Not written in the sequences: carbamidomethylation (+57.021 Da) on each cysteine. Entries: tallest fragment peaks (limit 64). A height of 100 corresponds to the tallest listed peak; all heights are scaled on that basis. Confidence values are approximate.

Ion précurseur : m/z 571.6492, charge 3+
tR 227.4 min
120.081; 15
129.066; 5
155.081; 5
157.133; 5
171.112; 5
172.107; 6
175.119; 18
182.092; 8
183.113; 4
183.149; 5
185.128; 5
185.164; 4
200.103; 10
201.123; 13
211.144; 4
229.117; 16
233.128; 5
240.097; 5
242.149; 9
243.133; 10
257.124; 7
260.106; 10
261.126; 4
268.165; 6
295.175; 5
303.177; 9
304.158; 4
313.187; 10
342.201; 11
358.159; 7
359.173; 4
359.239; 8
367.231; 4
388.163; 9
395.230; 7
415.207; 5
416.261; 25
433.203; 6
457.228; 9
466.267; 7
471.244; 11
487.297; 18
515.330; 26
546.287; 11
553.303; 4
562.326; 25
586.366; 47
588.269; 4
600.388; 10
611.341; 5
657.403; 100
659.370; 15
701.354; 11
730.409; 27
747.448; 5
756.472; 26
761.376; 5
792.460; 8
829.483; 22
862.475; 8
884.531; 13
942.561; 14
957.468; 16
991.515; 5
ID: LDLEVMQQVAAVLQR (99%)
Modified residues: none | Formula: C74H129N21O23S | Monoisotopic mass: 1711.9291 Da | Precursor mass error: -1.9 ppm | Bonds covered: 12 of 14 | Residues whose order the peaks leave open: L1-D2, V5-M6
Identified fragments:
120.081; 15 <none>
129.066; 5 <none>
155.081; 5 <none>
157.133; 5 <none>
171.112; 5 <int. VA>
172.107; 6 <none>
175.119; 18 <y1>
182.092; 8 <none>
183.113; 4 <none>
183.149; 5 <none>
185.128; 5 <none>
185.164; 4 <none>
200.103; 10 <none>
201.123; 13 <a2>
211.144; 4 <none>
229.117; 16 <b2>
233.128; 5 <none>
240.097; 5 <none>
242.149; 9 <int. LQ>
243.133; 10 <int. LE>
257.124; 7 <int. QQ>
260.106; 10 <int. MQ>
261.126; 4 <none>
268.165; 6 <none>
295.175; 5 <none>
303.177; 9 <y2>
304.158; 4 <none>
313.187; 10 <none>
342.201; 11 <b3>
358.159; 7 <int. DLE>
359.173; 4 <int. VMQ>
359.239; 8 <none>
367.231; 4 <none>
388.163; 9 <int. MQQ>
395.230; 7 <none>
415.207; 5 <none>
416.261; 25 <y3>
433.203; 6 <none>
457.228; 9 <int. DLEV>
466.267; 7 <none>
471.244; 11 <b4>
487.297; 18 <none>
515.330; 26 <y4>
546.287; 11 <none>
553.303; 4 <none>
562.326; 25 <none>
586.366; 47 <y5>
588.269; 4 <none>
600.388; 10 <none>
611.341; 5 <none>
657.403; 100 <y6>
659.370; 15 <none>
701.354; 11 <b6>
730.409; 27 <none>
747.448; 5 <none>
756.472; 26 <y7>
761.376; 5 <none>
792.460; 8 <none>
829.483; 22 <none>
862.475; 8 <none>
884.531; 13 <y8>
942.561; 14 <none>
957.468; 16 <b8>
991.515; 5 <none>

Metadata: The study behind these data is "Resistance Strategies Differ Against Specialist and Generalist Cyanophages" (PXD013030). Sample conditions: organism: Synechococcus; treatment: uninfected. Proteins were cut into peptides with trypsin. Measured on Q Exactive (HCD).